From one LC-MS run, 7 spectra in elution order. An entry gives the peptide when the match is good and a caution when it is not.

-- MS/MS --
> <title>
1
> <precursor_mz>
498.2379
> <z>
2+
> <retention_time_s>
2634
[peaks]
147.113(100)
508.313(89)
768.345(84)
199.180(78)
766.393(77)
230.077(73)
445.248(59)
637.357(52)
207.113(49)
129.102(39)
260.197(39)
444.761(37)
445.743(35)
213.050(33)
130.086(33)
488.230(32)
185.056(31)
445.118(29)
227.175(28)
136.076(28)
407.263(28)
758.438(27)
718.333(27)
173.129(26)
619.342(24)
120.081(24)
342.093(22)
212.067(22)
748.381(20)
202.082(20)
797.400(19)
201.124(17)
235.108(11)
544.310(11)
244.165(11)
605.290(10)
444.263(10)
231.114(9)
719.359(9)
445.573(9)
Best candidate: DNEETFLK
Confidence in the match: confident, 99%
Explained peaks: 147.11 = y_1 | 260.20 = y_2 | 407.26 = y_3 | 508.31 = y_4 | 637.36 = y_5 | 766.39 = y_6 | 230.08 = b_2 | 129.10 = y_1-H2O | 130.09 = y_1-NH3 | 619.34 = y_5-H2O | 748.38 = y_6-H2O | 212.07 = b_2-H2O | 213.05 = b_2-NH3 | 342.09 = b_3-NH3 | 202.08 = a_2 | 120.08 = immonium F

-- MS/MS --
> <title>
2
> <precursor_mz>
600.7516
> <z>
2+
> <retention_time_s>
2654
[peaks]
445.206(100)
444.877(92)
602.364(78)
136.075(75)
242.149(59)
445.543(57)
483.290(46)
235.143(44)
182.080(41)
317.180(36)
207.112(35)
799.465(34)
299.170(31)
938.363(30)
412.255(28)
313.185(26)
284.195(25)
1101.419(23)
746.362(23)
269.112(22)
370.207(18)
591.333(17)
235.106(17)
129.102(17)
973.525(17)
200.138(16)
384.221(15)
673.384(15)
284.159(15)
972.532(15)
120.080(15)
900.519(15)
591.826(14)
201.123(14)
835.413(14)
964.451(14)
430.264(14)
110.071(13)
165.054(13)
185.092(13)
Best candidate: VYDLHGSC(cam)SY
Confidence in the match: leaning, 75%
Explained peaks: 182.08 = y_1 | 269.11 = y_2 | 938.36 = y_8 | 1101.42 = y_9 | 235.14 = a_2 | 110.07 = immonium H | 136.08 = immonium Y

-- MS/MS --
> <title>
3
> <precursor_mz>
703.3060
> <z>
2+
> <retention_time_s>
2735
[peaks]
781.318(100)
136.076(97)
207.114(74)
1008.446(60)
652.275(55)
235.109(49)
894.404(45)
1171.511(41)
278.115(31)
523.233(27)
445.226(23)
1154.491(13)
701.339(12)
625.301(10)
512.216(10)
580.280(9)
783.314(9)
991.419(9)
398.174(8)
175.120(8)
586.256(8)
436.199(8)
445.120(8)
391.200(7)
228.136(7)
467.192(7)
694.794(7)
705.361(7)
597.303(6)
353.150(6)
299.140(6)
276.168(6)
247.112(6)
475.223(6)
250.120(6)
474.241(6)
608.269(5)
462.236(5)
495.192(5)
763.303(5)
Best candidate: AYYNLEESC(cam)TR
Confidence in the match: confident, 99%
Explained peaks: 175.12 = y_1 | 276.17 = y_2 | 436.20 = y_3 | 523.23 = y_4 | 652.28 = y_5 | 781.32 = y_6 | 894.40 = y_7 | 1008.45 = y_8 | 1171.51 = y_9 | 586.26 = y_9^2 | 235.11 = b_2 | 398.17 = b_3 | 512.22 = b_4 | 625.30 = b_5 | 763.30 = y_6-H2O | 991.42 = y_8-NH3 | 1154.49 = y_9-NH3 | 495.19 = b_4-NH3 | 608.27 = b_5-NH3 | 207.11 = a_2 | 597.30 = a_5 | 694.79 = parent-NH3^2 | 228.14 = int(NL) | 250.12 = int(YN-CO) | 278.12 = int(YN) | 391.20 = int(YNL) | 136.08 = immonium Y

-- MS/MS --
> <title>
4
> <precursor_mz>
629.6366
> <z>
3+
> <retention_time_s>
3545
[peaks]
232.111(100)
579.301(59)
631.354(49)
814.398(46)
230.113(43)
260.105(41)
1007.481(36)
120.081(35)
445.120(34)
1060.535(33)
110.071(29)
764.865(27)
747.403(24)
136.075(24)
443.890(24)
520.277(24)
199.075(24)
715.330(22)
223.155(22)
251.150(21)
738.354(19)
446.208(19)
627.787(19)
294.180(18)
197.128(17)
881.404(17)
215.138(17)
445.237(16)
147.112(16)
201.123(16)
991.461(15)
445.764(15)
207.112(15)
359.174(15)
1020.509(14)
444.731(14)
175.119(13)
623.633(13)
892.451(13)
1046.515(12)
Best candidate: C(cam)VVVDVSHEDPEVQFK
Confidence in the match: fairly confident, 90%
Explained peaks: 147.11 = y_1 | 294.18 = y_2 | 747.40 = y_6 | 991.46 = y_8 | 715.33 = y_12^2 | 764.87 = y_13^2 | 814.40 = y_14^2 | 260.11 = b_2 | 359.17 = b_3 | 232.11 = a_2 | 623.63 = parent-H2O^3 | 110.07 = immonium H | 120.08 = immonium F

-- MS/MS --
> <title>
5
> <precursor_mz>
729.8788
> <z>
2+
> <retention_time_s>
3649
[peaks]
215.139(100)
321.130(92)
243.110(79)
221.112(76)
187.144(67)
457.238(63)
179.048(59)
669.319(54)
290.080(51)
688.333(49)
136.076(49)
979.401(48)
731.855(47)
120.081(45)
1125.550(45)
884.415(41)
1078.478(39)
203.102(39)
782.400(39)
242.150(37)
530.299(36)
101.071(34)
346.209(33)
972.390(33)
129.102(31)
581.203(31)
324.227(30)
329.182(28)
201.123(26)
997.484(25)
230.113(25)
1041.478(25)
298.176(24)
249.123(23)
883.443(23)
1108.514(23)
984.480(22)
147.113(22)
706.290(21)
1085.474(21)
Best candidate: TLNQPDSQLQLTT
Confidence in the match: confident, 99%
Explained peaks: 221.11 = y_2 | 215.14 = b_2 | 329.18 = b_3 | 457.24 = b_4 | 669.32 = b_6 | 884.42 = b_8 | 997.48 = b_9 | 1125.55 = b_10 | 203.10 = y_2-H2O | 984.48 = y_9-H2O | 1108.51 = b_10-NH3 | 187.14 = a_2 | 101.07 = immonium Q

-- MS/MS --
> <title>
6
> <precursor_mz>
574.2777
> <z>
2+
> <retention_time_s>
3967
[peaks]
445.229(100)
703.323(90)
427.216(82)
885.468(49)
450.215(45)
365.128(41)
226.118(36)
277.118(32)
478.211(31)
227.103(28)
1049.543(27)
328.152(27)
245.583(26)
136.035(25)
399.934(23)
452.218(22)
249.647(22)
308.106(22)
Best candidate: FC(cam)GLPQPETV
Confidence in the match: fairly confident, 85%
Explained peaks: 445.23 = y_4 | 308.11 = b_2 | 365.13 = b_3 | 478.21 = b_4 | 703.32 = b_6 | 427.22 = y_4-H2O | 450.22 = a_4 | 226.12 = int(PQ) | 227.10 = int(PE) | 328.15 = int(PET) | 452.22 = int(PQPE)

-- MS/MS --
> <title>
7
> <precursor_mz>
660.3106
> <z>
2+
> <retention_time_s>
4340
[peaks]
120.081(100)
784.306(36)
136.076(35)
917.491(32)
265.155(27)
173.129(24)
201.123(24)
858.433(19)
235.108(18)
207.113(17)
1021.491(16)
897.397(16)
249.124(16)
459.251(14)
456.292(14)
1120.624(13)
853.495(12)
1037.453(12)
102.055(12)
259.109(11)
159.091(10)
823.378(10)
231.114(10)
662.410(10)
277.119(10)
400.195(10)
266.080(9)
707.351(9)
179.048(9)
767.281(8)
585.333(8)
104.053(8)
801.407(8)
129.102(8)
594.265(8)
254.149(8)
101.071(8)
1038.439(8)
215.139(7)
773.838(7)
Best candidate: NPEENEAIASFV
Confidence in the match: leaning, 80%
Explained peaks: 265.16 = y_2 | 784.31 = b_7 | 897.40 = b_8 | 767.28 = b_7-NH3 | 1037.45 = b_10-H2O | 1038.44 = b_10-NH3 | 102.06 = immonium E | 120.08 = immonium F

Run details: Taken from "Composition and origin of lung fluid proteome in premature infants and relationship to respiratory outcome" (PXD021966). The biological source of the sample is Homo sapiens. Global proteomics of tracheal aspirate and plasma from intubated extremely premature infants with lung injury, to find the composition and origin of lung fluid proteins and candidate biomarkers of later respiratory outcome. This deposit contains tracheal aspirate and plasma runs from different infants. Conditions of this sample: material: tracheal aspirate; clinical group: intubated premature infant with lung injury. The proteins were cleaved with trypsin. Run on Q Exactive, fragmented with HCD.